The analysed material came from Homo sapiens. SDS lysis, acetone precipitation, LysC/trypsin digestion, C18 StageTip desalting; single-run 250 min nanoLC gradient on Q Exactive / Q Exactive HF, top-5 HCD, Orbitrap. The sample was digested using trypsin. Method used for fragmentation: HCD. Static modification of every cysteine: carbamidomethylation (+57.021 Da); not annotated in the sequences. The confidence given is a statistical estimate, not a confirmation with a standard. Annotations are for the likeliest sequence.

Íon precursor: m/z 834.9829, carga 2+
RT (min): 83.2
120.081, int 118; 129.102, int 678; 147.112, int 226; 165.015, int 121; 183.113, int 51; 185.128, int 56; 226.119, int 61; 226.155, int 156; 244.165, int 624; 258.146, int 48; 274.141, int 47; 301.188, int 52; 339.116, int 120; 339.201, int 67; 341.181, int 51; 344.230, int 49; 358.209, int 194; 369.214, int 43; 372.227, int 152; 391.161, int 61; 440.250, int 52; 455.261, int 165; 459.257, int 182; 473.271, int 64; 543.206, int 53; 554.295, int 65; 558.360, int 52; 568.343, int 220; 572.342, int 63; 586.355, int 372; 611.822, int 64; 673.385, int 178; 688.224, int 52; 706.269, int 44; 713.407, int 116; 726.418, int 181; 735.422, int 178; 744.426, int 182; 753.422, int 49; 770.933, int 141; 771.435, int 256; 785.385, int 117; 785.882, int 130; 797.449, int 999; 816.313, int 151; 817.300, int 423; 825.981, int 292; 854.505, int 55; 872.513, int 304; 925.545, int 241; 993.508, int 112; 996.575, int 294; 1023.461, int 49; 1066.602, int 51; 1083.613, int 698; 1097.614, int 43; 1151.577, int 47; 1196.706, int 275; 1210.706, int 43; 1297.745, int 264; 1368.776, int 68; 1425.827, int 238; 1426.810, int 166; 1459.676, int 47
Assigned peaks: y1 +K 147.112, y2 +P 244.165, y3 +N 358.209, y4 +T 459.257, y5 +I 572.342, y7 +PQ 797.449, y8 +K 925.545, y9 +A 996.575, y10 +S 1083.613, y11 +I 1196.706, y12 +T 1297.745, y13 +A 1368.776, y14(2+) +T 735.422, y15(2+) +A 770.933, b3 +KAT 301.188, b4 +A 372.227, b5 +T 473.271, b6 +I 586.355, b7 +S 673.385, b8 +A 744.426, b9 +K 872.513, b11 +PQ 1097.614, b12 +I 1210.706, b14 +TN 1425.827, b14(2+) 713.407, y1-H2O 129.102, y2-H2O 226.155, y3-NH3 341.181, y10-NH3 1066.602, b2-NH3 183.113, b5-H2O 455.261, b6-H2O 568.343, b8-H2O 726.418, b9-H2O 854.505, b15-NH3(2+) 753.422, a4 344.230, a6 558.360, p-H2O(2+) 825.981, int PQ 226.119, int TAT 274.141, int PQI 339.201, int PQIT 440.250, int PQITN 554.295, y15(2+) M+1 771.435
Call: KATATISAKPQITNPK [99%]
Calculated mass: 1667.9570 Da; Precursor error: -3.5 ppm; Cleavages seen: 14 of 15; Organism: Homo sapiens; Measured neutral mass: 1667.951 Da; Residues the ladder does not order: P10-Q11